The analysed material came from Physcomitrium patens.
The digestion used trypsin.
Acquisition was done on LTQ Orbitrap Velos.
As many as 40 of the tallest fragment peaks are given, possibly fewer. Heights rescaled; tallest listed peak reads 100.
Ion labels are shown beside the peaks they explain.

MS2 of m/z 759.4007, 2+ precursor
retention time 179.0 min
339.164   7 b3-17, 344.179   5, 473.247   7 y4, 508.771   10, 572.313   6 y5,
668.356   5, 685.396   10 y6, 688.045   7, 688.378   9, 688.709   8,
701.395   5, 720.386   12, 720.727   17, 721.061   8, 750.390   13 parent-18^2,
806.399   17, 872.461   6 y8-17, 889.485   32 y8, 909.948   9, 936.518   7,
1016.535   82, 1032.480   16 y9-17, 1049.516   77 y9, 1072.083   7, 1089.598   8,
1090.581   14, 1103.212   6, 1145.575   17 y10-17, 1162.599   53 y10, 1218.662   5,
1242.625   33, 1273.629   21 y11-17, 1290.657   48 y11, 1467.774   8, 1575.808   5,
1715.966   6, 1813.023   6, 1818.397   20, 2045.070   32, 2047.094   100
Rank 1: QVQIC[Carbamidomethyl]GFLVSRPN
ID confidence: 99%
Competing matches: nothing close
Chemical formula: C66H108N20O19S | Monoisotopic mass: 1516.7820 Da | Precursor error: +3.2 ppm | Matched intensity: 41% | Bond coverage: 7 of 12 | Precursor neutral mass: 1516.787 Da | Stretches of unproven order: Q1-V2, G6-F7, S10-N13